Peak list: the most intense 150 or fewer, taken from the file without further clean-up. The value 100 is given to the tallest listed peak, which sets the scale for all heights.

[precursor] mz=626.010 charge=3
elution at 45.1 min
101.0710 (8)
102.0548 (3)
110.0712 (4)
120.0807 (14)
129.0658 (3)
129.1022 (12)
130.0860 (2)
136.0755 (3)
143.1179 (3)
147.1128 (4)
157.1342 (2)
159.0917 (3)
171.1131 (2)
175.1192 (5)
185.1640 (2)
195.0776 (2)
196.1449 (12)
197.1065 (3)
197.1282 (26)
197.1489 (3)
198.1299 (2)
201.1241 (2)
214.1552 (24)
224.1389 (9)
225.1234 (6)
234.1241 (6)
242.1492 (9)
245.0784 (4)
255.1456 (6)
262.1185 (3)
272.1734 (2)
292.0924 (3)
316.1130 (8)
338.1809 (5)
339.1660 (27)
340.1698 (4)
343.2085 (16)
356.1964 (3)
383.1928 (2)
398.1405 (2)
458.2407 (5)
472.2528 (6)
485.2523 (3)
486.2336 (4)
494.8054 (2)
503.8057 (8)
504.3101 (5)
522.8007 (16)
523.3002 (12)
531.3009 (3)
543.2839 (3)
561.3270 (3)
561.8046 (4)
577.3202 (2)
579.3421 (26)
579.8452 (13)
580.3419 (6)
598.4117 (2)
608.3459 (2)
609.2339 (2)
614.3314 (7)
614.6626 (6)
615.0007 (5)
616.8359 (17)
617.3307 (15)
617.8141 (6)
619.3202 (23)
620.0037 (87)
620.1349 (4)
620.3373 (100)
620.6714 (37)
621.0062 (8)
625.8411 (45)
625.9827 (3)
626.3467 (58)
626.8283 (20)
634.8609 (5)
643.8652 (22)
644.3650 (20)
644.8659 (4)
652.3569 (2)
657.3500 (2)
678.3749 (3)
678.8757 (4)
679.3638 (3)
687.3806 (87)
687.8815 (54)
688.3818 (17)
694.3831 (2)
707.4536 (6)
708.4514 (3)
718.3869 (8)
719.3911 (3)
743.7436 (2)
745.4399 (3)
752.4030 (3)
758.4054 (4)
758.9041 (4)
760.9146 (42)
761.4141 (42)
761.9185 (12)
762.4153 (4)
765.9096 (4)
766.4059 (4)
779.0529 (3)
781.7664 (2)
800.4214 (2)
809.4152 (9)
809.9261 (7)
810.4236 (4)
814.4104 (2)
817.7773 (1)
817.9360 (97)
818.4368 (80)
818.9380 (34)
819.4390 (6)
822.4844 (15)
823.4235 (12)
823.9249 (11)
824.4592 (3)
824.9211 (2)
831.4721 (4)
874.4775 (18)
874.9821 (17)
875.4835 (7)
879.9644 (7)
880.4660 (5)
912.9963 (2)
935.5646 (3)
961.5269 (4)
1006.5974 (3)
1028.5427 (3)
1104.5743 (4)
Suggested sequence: QLNFSEIGRLVFEAPR [99%]
Theoretical neutral mass: 1875.0003 Da
Intensity explained: 71%
Cleavages seen: 14 of 15
Residues the ladder does not order: G8-R9
Peak identities:
620.3373  precursor-H2O 3+ iso1
817.9360  y_14 2+
687.3806  y_12 2+
620.0037  precursor-H2O 3+
818.4368  y_14 2+ iso1
687.8815  y_12 2+ iso1
761.4141  y_13 2+ iso1
760.9146  y_13 2+
620.6714  precursor-H2O 3+ iso2
818.9380  y_14 2+ iso2
339.1660  b_3-NH3
579.3421  y_10 2+
214.1552  a_2
619.3202  y_5
643.8652  y_11 2+
644.3650  y_11 2+ iso1
874.4775  y_15 2+
688.3818  y_12 2+ iso2
874.9821  y_15 2+ iso1
522.8007  y_9 2+
343.2085  y_3
120.0807  imm. F
579.8452  y_10 2+ iso1
761.9185  y_13 2+ iso2
523.3002  y_9 2+ iso1
224.1389  b_2-H2O
809.4152  y_14-NH3 2+
242.1492  b_2
101.0710  a_1
718.3869  y_6
621.0062  precursor-H2O 3+ iso3
875.4835  y_15 2+ iso2
234.1241  internal NF-CO
472.2528  y_4
819.4390  y_14 2+ iso3
225.1234  b_2-NH3
255.1456  y_2-NH3
580.3419  y_10 2+ iso2
175.1192  y_1
634.8609  y_11-H2O 2+
338.1809  b_3-H2O
831.4721  y_7
486.2336  b_4-NH3
340.1698  b_3-NH3 iso1
758.9041  b_13-H2O 2+ iso1
644.8659  y_11 2+ iso2
678.8757  y_12-H2O 2+ iso1
762.4153  y_13 2+ iso3
758.4054  b_13-H2O 2+
719.3911  y_6 iso1
262.1185  internal NF
102.0548  imm. E
143.1179  internal IG-CO
678.3749  y_12-H2O 2+
752.4030  y_13-NH3 2+
356.1964  b_3
485.2523  b_4-H2O
814.4104  b_7-H2O
171.1131  internal IG
272.1734  y_2

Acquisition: The analysed material came from Akkermansia muciniphila ATCC BAA-835. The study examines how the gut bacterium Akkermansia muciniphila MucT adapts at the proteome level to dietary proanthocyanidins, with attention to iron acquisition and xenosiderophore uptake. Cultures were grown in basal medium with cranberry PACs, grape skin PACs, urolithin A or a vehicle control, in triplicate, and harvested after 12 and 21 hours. The sample: strain: MucT (ATCC BAA-835); material: cells; medium: basal medium; treatment: vehicle control; time: 12 h. Protease for the digest: trypsin. The fragmentation method was HCD, and the measurements were made on Orbitrap Exploris 480.